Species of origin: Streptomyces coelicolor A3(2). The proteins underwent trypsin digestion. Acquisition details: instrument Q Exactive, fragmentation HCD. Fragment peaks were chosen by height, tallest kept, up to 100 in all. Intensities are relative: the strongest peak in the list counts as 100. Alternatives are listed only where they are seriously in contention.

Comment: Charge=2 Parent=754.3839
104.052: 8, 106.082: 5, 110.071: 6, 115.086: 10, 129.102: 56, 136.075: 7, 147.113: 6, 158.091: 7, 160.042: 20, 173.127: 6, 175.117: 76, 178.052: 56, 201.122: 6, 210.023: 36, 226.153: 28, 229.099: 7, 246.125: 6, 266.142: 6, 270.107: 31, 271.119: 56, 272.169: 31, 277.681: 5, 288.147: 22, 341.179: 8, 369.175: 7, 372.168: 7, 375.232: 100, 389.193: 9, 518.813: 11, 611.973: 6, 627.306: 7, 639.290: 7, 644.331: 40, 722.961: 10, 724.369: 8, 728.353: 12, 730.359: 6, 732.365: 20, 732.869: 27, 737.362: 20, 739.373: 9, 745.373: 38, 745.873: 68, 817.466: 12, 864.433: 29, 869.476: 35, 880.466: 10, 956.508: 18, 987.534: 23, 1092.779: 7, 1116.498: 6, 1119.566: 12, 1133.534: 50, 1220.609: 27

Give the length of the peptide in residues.
Number of residues: 13.

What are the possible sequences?
MRTYSPKPGDVTR [very strong]

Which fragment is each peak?
175.12,y1
375.23,y3
644.33,y6
869.48,y8
956.51,y9
1119.57,y10
1220.61,y11
288.15,b2
389.19,b3
639.29,b5
864.43,b7
1133.53,b10
158.09,y1-NH3
627.31,y6-NH3
271.12,b2-NH3
372.17,b3-NH3
1116.50,b10-NH3
745.37,prec-H2O²⁺
745.87,prec-NH3²⁺
173.13,int VT-CO
201.12,int VT
226.15,int PK
270.11,int PGD
369.18,int PGDV
104.05,imm. M
136.08,imm. Y

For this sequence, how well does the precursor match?
Calculated m/z 754.3879 implies an error of -5.3 ppm.

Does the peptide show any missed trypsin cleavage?
1, on the C-terminal side of R2.